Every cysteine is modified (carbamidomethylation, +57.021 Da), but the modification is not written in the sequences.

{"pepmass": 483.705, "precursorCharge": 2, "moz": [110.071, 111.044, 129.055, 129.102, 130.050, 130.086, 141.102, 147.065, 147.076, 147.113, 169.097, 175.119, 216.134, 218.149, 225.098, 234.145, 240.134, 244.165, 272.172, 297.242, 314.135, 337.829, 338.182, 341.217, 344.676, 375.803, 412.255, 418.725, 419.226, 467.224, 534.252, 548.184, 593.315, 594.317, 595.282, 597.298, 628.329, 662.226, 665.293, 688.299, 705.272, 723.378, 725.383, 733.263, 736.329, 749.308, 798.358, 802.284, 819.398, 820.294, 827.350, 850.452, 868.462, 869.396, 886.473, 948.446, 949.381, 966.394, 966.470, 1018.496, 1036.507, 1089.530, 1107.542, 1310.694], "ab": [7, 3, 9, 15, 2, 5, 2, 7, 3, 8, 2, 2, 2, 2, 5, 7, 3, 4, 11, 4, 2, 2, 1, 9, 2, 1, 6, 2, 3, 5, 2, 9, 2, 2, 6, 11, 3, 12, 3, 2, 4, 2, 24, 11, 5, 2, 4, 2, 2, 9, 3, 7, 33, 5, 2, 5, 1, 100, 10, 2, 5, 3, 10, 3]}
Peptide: M(ox)T(-h2o)AMDNASK 90%
Mods: oxidation on M1 and dehydration on T2
Chemical formula: C37H63N11O15S2
Backbone bonds with an ion: 7 of 8
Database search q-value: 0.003
Protein's organism: Homo sapiens
Neutral mass: 965.395 Da
Order taken from the database: M1-T2
Fragment annotation: 147.113 = y1; 234.145 = y2; 419.226 = y4; 534.252 = y5; 665.293 = y6; 736.329 = y7; 548.184 = b5; 662.226 = b6; 733.263 = b7; 820.294 = b8; 129.102 = y1-H2O; 130.086 = y1-NH3; 216.134 = y2-H2O; 802.284 = b8-H2O; 705.272 = a7

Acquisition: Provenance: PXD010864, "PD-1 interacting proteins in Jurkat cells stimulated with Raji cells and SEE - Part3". The material is from Homo sapiens. Experimental condition: strain: Jurkat T cells with Raji B cells; material: cell lysate; extract: Strep-Tactin affinity purification of PD-1 complexes. The digesting enzyme was trypsin. Instrument = Orbitrap Fusion Lumos. Multiply charged fragments may be listed at their singly charged m/z, since the data were charge-deconvoluted.